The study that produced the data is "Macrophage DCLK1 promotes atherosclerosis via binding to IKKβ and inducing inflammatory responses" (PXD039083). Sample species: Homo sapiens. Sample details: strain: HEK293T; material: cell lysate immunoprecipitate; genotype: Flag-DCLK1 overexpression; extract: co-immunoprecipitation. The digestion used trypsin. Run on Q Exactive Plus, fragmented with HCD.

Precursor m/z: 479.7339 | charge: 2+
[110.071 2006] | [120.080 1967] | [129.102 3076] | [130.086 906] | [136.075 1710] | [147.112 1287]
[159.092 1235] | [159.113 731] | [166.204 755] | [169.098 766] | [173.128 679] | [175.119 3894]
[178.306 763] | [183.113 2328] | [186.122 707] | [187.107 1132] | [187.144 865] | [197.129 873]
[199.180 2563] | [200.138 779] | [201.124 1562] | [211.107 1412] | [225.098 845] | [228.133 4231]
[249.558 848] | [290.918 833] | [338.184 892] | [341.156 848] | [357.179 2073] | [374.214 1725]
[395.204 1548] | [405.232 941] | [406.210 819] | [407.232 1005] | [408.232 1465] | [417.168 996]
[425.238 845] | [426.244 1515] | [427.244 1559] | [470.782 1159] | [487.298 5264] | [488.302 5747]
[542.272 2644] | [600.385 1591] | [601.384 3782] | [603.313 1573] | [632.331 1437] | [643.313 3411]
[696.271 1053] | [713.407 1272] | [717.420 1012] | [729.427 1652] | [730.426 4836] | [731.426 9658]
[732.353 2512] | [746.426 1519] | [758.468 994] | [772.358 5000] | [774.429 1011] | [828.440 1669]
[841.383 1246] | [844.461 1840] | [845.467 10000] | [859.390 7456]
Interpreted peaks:
ion	m/z
y7	859.390
y6	772.358
y1	175.119
y5	643.313
y4	542.272
imm. F	120.080
imm. Y	136.075
y3	395.204
y7-H2O	841.383
b2	187.107
y2	338.184
b2-H2O	169.098
a2	159.113
Candidates, best first: {"VSETFGYR": "confident, 99%"}
PTMs: none
Elemental formula: C43H63N11O14
Calculated monoisotopic mass: 957.4556 Da
Share of listed intensity explained: 24%
Protein: Serine-protein kinase ATM (ATM, Q13315)
Protein positions: 1197-1204
Species: Homo sapiens
Measured neutral mass: 957.453 Da